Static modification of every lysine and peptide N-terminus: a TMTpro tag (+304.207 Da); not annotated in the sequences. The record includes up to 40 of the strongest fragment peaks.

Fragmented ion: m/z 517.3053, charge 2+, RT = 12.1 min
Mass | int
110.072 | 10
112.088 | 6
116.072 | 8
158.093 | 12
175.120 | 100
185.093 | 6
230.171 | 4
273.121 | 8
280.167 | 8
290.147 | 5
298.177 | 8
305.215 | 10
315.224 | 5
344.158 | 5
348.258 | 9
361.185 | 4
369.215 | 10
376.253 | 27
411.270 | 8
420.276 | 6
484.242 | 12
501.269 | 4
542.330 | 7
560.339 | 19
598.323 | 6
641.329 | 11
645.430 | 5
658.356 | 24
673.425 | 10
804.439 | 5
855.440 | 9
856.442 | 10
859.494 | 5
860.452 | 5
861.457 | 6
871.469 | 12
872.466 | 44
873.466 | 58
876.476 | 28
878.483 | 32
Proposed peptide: APSLADR (0.98)
PTMs: only the fixed ones
Molecular formula: C38[13C]7H77N11[15N]2O14
Error: +7.0 ppm
Cleavages seen: 5 of 6
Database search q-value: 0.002
Protein's organism: Mus musculus
Neutral mass: 1032.596 Da
Residues the ladder does not order: P2-S3
Fragment assignments: 175.12 = y1, 290.15 = y2, 361.19 = y3, 658.36 = y6, 376.25 = b1, 560.34 = b3, 673.43 = b4, 859.49 = b6, 158.09 = y1-NH3, 273.12 = y2-NH3, 344.16 = y3-NH3, 641.33 = y6-NH3, 542.33 = b3-H2O, 348.26 = a1, 645.43 = a4, 185.09 = int(PS), 280.17 = int(PSL-H2O), 298.18 = int(PSL), 369.22 = int(PSLA), 484.24 = int(PSLAD), 112.09 = imm R-NH3, 305.22 = cleaved tag

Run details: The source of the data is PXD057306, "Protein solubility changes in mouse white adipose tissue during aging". The sample was obtained from Mus musculus. Conditions of this sample: run type: fraction series; material: white adipose tissue; fraction: basic pH reverse phase fraction 19. For digestion, trypsin was used. The fragmentation method was HCD, and the measurements were made on Q Exactive HF.